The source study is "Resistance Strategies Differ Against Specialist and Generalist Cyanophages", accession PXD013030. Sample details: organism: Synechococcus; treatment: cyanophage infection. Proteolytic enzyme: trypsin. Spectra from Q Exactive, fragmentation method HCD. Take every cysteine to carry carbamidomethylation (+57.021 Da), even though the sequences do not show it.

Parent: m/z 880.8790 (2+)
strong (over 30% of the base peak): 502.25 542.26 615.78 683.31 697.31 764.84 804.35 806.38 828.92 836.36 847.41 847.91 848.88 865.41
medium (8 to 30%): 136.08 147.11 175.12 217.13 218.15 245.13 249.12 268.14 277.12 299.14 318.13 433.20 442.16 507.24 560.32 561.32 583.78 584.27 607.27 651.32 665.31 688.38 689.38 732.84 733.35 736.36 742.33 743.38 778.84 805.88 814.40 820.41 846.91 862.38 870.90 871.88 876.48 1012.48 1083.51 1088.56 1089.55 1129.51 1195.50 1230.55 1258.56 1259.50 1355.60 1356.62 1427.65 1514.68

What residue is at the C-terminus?
Alanine, A.

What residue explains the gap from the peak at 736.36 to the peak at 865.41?
The separation is 129.05, consistent with glutamate (E) at residue mass 129.04.

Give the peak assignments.
y10 1259.50, b2 +(pyro)-QR 268.14, b4 +PH 502.25, b6 +PH 736.36, b7 +E 865.41, b7^2 433.20, b8 +F 1012.48, b9 +A 1083.51, b9^2 542.26, b10 +M(ox) 1230.55, b10^2 615.78, b11^2 +Y 697.31, b12^2 +Y 778.84, b13^2 +D 836.36, b10-NH3^2 607.27, precursor-CH4SO^2 848.88, precursor-H2O^2 871.88, internal EF-CO 249.12, internal EF 277.12, internal YYD 442.16, Y immonium 136.08

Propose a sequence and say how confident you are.
- (pyro)-QRPHPHEFAM(ox)YYDA (almost certain)

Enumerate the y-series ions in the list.
y10.

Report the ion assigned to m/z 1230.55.
Peak m/z 1230.55 -> b10: the first 10 residues (QRPHPHEFAM), charge 1+.